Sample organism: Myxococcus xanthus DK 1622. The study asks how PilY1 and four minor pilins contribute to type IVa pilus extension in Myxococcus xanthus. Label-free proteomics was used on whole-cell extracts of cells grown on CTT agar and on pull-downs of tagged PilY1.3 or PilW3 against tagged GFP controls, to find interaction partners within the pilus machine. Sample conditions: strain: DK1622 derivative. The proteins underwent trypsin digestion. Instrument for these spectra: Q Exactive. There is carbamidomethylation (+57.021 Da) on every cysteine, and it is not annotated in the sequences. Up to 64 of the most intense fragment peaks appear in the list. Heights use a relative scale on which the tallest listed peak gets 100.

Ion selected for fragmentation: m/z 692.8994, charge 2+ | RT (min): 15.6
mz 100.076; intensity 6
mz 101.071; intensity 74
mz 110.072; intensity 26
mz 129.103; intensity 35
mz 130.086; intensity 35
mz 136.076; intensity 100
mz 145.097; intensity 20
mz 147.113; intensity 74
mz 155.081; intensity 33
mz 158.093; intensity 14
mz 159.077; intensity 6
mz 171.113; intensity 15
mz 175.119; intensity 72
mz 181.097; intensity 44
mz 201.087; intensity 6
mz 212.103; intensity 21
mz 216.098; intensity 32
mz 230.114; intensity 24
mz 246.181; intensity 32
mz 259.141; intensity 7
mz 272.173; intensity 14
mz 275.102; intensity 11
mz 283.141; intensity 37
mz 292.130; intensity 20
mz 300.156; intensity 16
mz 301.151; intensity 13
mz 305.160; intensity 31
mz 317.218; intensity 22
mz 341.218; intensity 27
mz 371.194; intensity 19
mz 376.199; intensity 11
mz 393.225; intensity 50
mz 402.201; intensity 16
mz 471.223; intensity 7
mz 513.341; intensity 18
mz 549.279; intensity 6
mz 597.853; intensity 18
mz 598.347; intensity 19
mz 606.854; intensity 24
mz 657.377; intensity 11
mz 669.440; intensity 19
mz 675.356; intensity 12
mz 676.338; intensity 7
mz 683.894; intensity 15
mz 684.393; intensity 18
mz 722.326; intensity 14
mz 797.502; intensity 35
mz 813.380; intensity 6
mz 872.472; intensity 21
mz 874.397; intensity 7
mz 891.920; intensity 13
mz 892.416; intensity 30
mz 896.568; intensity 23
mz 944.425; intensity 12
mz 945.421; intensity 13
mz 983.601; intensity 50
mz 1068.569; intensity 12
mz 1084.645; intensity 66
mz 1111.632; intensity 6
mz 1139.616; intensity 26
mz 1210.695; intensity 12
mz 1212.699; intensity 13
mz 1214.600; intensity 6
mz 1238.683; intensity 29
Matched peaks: 147.113 -> y1 +K, 246.181 -> y2 +V, 317.218 -> y3 +A, 513.341 -> y5 +PV, 669.440 -> y6 +R, 797.502 -> y7 +Q, 896.568 -> y8 +V, 983.601 -> y9 +S, 1084.645 -> y10 +T, 1212.699 -> y11 +Q, 606.854 -> y11 2+, 657.377 -> y12 2+ +T, 301.151 -> b3 +ATQ, 402.201 -> b4 +T, 1068.569 -> b10, 1139.616 -> b11 +A, 1238.683 -> b12 +V, 129.103 -> y1-H2O, 130.086 -> y1-NH3, 597.853 -> y11-H2O 2+, 598.347 -> y11-NH3 2+, 155.081 -> b2-H2O, 283.141 -> b3-H2O, 471.223 -> b5-H2O, 145.097 -> a2, 1210.695 -> a12, 683.894 -> precursor-H2O 2+, 684.393 -> precursor-NH3 2+, 171.113 -> int. VA, 212.103 -> int. TQ-H2O, 230.114 -> int. TQ, 101.071 -> immonium Q
Putative peptide: ATQTSVQRPVAVK
Chance of being right: 99%
PTMs: none
Molecular formula: C59H105N19O19
Explained intensity: 57%
Backbone bonds with an ion: 11 of 12
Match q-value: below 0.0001
Protein's organism: Myxococcus xanthus
Neutral mass: 1383.784 Da
Order taken from the database: P9-V10